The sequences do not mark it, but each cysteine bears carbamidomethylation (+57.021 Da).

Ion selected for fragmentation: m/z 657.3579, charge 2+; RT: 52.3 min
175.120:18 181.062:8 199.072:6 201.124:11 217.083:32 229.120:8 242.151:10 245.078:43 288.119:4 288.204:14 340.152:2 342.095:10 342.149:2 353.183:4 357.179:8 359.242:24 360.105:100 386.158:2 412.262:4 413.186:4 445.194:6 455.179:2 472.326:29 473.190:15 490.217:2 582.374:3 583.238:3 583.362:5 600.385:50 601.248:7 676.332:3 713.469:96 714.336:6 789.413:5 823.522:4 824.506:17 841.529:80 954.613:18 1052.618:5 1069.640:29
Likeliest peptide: DEDLQLQLALR
Conf.: 0.99
Mods: none; Chemical formula: C56H96N16O20; Mass error: +2.0 ppm; Share of listed intensity explained: 92%; Source protein: Epsin-3 (EPN3, Q9H201); Location: 236-246; Organism: Homo sapiens; Neutral mass: 1312.701 Da
Explained peaks: 360.105 = b3, 713.469 = y6, 841.529 = y7, 600.385 = y5, 245.078 = b2, 217.083 = a2, 1069.640 = y9, 472.326 = y4, 359.242 = y3, 954.613 = y8, 175.120 = y1, 824.506 = y7-NH3, 473.190 = b4, 288.204 = y2, 201.124 = int DL-CO, 342.095 = b3-H2O, 242.151 = int LQ, 229.120 = int DL, 357.179 = int DLQ, 601.248 = b5, 445.194 = a4, 714.336 = b6, 583.362 = y5-NH3, 1052.618 = y9-NH3, 583.238 = b5-H2O, 455.179 = b4-H2O

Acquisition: Sample from Homo sapiens. The digestion used trypsin. Fragmented by HCD.